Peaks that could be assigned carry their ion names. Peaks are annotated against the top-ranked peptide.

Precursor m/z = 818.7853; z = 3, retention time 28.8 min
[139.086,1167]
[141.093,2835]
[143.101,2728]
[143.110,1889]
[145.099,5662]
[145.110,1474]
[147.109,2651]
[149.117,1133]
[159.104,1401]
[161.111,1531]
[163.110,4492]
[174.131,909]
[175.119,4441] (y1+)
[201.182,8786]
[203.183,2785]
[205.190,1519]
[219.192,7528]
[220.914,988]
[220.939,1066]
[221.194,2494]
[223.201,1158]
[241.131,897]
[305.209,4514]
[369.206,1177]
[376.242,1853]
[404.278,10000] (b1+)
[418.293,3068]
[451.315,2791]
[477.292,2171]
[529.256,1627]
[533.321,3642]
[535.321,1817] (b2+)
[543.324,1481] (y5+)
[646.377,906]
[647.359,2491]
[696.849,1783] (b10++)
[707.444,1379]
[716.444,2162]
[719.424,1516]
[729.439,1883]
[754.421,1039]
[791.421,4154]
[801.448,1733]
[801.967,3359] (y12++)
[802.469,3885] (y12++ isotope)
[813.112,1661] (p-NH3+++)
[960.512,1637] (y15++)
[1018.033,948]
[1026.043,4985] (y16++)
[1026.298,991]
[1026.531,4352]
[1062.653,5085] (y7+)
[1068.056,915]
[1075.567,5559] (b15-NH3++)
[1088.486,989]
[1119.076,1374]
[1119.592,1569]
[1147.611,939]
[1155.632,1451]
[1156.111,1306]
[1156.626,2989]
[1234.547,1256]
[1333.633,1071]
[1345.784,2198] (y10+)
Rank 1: [iTRAQ8plex]-VMMGETRPADSK[iTRAQ8plex]PGTIR
Confidence in the match: 0.90
Mods: an iTRAQ 8-plex tag on the N-terminus and an iTRAQ 8-plex tag on K12
Elemental formula: C90[13C]14H180N30[15N]2O31S2
Monoisotopic mass: 2453.3344 Da
Precursor mass error: -0.1 ppm
Bond coverage: 7 of 16
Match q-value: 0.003
Measured neutral mass: 2453.334 Da
Order taken from the database: M3-E5, T6-R7, P8-D10, S11-K12, P13-I16

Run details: Biological source: Penaeus vannamei. Sample conditions: material: hepatopancreas; treatment: white spot syndrome virus infection; time: 12 h post infection. Peptides were generated by digestion with trypsin. MS/MS acquired on Q Exactive HF.